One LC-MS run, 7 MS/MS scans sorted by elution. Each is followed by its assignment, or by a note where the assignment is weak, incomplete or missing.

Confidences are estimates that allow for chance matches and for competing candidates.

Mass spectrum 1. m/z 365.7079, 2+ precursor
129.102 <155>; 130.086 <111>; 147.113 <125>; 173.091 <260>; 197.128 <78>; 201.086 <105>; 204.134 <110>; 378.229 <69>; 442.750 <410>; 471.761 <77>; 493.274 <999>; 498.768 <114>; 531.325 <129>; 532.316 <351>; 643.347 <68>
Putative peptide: none found

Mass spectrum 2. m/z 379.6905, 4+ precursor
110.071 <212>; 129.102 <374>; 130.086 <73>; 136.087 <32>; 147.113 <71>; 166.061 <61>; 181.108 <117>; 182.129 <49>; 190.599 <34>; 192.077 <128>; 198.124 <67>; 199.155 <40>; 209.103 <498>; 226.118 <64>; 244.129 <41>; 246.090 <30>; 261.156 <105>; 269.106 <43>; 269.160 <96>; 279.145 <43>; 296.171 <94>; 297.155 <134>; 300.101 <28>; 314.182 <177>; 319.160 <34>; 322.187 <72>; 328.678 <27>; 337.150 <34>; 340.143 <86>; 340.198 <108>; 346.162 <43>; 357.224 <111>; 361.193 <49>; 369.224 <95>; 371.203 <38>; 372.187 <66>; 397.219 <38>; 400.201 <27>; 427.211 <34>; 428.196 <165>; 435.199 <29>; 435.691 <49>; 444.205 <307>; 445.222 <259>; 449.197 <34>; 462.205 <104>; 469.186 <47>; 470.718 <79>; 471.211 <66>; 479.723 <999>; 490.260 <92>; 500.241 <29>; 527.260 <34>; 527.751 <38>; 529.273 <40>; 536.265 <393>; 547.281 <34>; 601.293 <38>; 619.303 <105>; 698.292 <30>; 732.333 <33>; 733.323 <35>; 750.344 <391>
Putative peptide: KANMLAHMETQNK
Match confidence: firm
Explained intensity: 79%; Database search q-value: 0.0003
Matched peaks: y1 at 147.113, y2 at 261.156, y4 at 490.260, y5 at 619.303, y6 at 750.344, y7++ at 444.205, y8++ at 479.723, y9++ at 536.265, b3 at 314.182, b4 at 445.222, y1-H2O at 129.102, y1-NH3 at 130.086, y2-NH3 at 244.129, y3-H2O at 371.203, y3-NH3 at 372.187, y5-H2O at 601.293, y6-H2O at 732.333, y6-NH3 at 733.323, y7-H2O++ at 435.199, y7-NH3++ at 435.691, y8-H2O++ at 470.718, y8-NH3++ at 471.211, y9-H2O++ at 527.260, y9-NH3++ at 527.751, b2-H2O at 182.129, b3-H2O at 296.171, b3-NH3 at 297.155, b4-H2O at 427.211, b4-NH3 at 428.196, AH-CO internal at 181.108, AH internal at 209.103, NM internal at 246.090, HM internal at 269.106, LAH internal at 322.187, AHM internal at 340.143, AHME internal at 469.186, immonium H at 110.071

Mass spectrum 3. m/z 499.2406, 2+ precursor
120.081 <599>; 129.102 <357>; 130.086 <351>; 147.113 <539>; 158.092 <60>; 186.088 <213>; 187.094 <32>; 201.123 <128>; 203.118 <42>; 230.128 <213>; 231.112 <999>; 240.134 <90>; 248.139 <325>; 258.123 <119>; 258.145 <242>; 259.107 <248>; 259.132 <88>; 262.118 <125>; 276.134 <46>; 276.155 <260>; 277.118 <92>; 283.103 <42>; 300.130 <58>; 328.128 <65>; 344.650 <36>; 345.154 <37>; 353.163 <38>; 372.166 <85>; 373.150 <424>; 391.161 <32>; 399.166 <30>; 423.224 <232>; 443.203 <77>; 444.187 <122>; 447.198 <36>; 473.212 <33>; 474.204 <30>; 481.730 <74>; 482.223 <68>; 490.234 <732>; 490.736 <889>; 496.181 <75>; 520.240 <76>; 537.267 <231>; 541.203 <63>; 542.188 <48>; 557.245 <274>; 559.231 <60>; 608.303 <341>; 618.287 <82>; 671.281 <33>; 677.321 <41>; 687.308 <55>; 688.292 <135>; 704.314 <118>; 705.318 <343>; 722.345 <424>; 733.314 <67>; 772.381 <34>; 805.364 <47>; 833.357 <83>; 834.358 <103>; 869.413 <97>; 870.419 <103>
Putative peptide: QFNANFEK
Match confidence: firm
Explained intensity: 75%; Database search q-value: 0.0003
Matched peaks: y1 at 147.113, y2 at 276.155, y3 at 423.224, y4 at 537.267, y5 at 608.303, y6 at 722.345, y7 at 869.413, b2 at 276.134, y1-H2O at 129.102, y1-NH3 at 130.086, y2-H2O at 258.145, y2-NH3 at 259.132, y4-NH3 at 520.240, y6-NH3 at 705.318, y6-NH3++ at 353.163, b2-H2O at 258.123, b2-NH3 at 259.107, b3-H2O at 372.166, b3-NH3 at 373.150, b4-H2O at 443.203, b4-NH3 at 444.187, b5-H2O at 557.245, b6-H2O at 704.314, b7-H2O at 833.357, a2 at 248.139, prec-H2O++ at 490.234, NA-CO internal at 158.092, NA internal at 186.088, FN internal at 262.118, FE internal at 277.118, NAN internal at 300.130, NFE internal at 391.161, FNAN internal at 447.198, immonium F at 120.081, prec-H2O++ iso1 at 490.736, y7 iso1 at 870.419

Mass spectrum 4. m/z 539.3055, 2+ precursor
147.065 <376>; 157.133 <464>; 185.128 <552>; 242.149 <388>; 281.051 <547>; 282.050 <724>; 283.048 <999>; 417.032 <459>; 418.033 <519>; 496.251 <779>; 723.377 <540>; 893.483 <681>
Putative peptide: IAGINIPDHK
Match confidence: good
Explained intensity: 48%; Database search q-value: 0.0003
Matched peaks: y4 at 496.251, y6 at 723.377, y8 at 893.483, b2 at 185.128, b3 at 242.149, a2 at 157.133

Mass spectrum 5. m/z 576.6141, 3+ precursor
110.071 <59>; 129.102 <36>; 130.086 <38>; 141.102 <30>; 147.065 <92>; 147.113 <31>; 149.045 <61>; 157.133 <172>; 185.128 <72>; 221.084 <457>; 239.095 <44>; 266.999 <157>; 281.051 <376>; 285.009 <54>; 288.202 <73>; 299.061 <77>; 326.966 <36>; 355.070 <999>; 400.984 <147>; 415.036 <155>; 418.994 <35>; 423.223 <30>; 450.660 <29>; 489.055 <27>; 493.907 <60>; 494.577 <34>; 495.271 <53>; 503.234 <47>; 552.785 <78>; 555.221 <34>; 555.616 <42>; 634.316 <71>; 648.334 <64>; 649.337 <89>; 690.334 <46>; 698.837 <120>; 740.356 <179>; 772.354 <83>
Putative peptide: ALM(+15.99)EYDESLRSELR
Match confidence: good
Explained intensity: 21%; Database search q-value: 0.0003
Matched peaks: y2 at 288.202, y8++ at 495.271, y9++ at 552.785, y10++ at 634.316, y11++ at 698.837, y12++ at 772.354, b2 at 185.128, y12-CH4SO++ at 740.356, a2 at 157.133

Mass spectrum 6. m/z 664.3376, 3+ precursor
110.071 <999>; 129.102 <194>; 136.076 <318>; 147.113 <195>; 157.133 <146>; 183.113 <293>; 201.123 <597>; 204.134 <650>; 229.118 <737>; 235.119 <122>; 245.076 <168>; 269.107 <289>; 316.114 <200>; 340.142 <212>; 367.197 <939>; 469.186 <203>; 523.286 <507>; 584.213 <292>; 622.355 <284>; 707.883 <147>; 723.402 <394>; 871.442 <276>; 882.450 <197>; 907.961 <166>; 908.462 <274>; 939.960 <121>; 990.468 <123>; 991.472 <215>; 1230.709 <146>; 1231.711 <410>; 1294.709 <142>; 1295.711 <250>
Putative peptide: LDEAMHPLTLM(+15.99)TVGVYGK
Match confidence: good
Explained intensity: 73%; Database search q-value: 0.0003
Matched peaks: y1 at 147.113, y2 at 204.134, y3 at 367.197, y5 at 523.286, y6 at 622.355, y7 at 723.402, y12 at 1294.709, b2 at 229.118, y1-H2O at 129.102, y12-CH4SO at 1230.709, b9-H2O at 990.468, a2 at 201.123, HP internal at 235.119, DE internal at 245.076, MH internal at 269.107, DEA internal at 316.114, AMH internal at 340.142, EAMH internal at 469.186, immonium H at 110.071, immonium Y at 136.076

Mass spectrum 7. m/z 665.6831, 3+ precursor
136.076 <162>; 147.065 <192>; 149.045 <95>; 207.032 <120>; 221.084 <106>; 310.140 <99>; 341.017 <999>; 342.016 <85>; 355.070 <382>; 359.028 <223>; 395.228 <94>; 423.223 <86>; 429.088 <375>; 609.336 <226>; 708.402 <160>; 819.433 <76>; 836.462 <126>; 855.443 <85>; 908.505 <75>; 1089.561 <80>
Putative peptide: (-17.03)-QPTLLFNGYAAQVASLYR
Match confidence: good
Explained intensity: 27%; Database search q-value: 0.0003
Matched peaks: y5 at 609.336, y6 at 708.402, y7 at 836.462, b3 at 310.140, b4 at 423.223, y7-NH3 at 819.433, a4 at 395.228, immonium Y at 136.076

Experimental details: The sample was taken from Escherichia coli. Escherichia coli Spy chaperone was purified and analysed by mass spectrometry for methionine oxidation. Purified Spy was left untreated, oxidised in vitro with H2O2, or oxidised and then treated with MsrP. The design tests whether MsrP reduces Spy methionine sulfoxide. Digestion enzyme: trypsin. For these measurements the instrument was Orbitrap Astral.